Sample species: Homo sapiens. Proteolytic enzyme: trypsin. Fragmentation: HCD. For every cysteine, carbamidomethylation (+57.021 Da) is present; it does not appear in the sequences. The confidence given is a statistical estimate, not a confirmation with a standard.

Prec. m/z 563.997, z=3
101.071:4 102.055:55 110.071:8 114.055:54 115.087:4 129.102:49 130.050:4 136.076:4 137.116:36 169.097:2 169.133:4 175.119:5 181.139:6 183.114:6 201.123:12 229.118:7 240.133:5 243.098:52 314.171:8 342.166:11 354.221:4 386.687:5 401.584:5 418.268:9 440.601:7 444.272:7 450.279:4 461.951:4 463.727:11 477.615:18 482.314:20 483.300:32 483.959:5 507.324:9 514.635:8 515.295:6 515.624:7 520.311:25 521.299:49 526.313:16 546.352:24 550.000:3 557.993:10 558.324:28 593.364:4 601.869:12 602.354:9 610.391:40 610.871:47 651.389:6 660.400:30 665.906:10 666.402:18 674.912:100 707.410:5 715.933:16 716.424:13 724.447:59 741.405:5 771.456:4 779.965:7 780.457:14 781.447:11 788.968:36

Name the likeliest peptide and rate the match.
[Acetyl]-AEVEQKKKRTFRK [firm]

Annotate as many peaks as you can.
m/z 450.279: y3 +FRK
m/z 354.221: y5(2+) +RT
m/z 418.268: y6(2+) +K
m/z 482.314: y7(2+) +K
m/z 610.391: y9(2+) +QK
m/z 674.912: y10(2+) +E
m/z 724.447: y11(2+) +V
m/z 483.300: y11(3+)
m/z 788.968: y12(2+) +E
m/z 526.313: y12(3+)
m/z 114.055: b1 +[Acetyl]-A
m/z 243.098: b2 +E
m/z 342.166: b3 +V
m/z 129.102: y1-H2O
m/z 665.906: y10-H2O(2+)
m/z 666.402: y10-NH3(2+)
m/z 715.933: y11-NH3(2+)
m/z 779.965: y12-H2O(2+)
m/z 780.457: y12-NH3(2+)
m/z 314.171: a3
m/z 557.993: parent-H2O(3+)
m/z 558.324: parent-NH3(3+)
m/z 201.123: int. EV-CO
m/z 229.118: int. EV
m/z 101.071: immonium Q
m/z 102.055: immonium E